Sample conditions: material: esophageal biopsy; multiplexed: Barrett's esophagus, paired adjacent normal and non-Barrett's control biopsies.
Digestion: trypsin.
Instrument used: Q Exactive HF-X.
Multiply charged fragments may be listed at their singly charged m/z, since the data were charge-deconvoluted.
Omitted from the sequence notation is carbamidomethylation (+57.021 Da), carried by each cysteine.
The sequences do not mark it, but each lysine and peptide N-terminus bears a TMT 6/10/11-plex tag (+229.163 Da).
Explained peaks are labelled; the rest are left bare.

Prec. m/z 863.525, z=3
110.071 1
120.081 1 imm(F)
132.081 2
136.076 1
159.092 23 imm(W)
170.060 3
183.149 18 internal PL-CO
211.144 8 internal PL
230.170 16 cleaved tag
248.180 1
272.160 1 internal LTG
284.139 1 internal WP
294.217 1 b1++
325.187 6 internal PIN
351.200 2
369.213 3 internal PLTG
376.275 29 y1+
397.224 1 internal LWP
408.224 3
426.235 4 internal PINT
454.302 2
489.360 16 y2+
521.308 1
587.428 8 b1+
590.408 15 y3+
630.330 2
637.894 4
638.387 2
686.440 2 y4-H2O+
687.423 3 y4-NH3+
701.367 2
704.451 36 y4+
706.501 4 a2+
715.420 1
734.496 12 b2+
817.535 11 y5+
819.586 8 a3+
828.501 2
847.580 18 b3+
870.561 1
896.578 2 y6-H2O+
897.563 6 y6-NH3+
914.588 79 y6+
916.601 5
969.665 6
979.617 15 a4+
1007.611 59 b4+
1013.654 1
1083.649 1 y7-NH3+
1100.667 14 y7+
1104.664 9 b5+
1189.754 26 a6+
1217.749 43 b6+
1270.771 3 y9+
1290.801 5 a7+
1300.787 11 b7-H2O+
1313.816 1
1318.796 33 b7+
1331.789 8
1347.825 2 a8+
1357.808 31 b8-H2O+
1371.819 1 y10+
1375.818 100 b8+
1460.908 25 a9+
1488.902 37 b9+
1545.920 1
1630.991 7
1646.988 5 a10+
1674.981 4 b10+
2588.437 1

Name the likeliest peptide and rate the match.
KFICPLTGLWPINTLK (99%)

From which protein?
Beta-2-glycoprotein 1 (APOH, P02749), residues 63 to 78.